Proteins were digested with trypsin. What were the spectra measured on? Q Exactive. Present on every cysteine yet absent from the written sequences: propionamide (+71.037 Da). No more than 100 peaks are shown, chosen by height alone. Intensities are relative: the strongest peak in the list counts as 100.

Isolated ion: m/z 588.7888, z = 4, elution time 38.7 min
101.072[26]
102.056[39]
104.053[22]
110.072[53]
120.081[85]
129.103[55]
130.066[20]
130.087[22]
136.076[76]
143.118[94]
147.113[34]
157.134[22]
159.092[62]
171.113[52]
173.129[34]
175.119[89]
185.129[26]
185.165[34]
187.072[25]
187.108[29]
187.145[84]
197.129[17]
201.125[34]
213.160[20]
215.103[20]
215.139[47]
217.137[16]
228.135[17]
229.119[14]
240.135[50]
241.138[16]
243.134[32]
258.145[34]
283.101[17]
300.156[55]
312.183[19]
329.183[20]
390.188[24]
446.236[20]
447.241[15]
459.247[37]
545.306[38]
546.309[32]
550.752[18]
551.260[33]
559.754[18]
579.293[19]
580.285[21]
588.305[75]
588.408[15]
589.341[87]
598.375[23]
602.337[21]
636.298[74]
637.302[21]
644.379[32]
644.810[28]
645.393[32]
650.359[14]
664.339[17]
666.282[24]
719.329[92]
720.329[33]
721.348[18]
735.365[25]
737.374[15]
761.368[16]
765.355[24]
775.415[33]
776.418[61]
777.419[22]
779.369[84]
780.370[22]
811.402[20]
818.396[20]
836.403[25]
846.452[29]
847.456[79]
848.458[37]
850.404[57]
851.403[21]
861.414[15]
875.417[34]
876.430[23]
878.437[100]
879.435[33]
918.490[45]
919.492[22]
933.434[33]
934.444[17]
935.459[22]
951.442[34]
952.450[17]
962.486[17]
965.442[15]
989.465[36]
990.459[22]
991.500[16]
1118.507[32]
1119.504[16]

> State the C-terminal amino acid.
R, that is, arginine.

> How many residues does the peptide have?
Its length is 21 residues.

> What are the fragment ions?
102.056: immonium E, 104.053: immonium M, 110.072: immonium H, 120.081: immonium F, 136.076: immonium Y, 175.119: y1, 300.156: internal GIE, 312.183: y2, 459.247: y3, 550.752: y9-H2O 2+, 559.754: y9 2+, 636.298: b6, 637.302: b6 isotope, 644.810: y11 2+, 719.329: y5, 720.329: y5 isotope, 735.365: b7, 818.396: y6, 850.404: b8, 851.403: b8 isotope, 875.417: y7, 933.434: b9-H2O, 934.444: b9-H2O isotope, 951.442: b9, 952.450: b9 isotope, 989.465: y8, 1118.507: y9, 1119.504: y9 isotope

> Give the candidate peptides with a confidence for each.
1) KGYATDVDTIGIENGVMEFHR (99%)
Looks chimeric with: GSLAAMVVAAER, 2+, precursor 587.82. Ions: 258.145: b3, 329.183: b4, 446.236: y4, 545.306: y5, 775.415: y7, 846.452: y8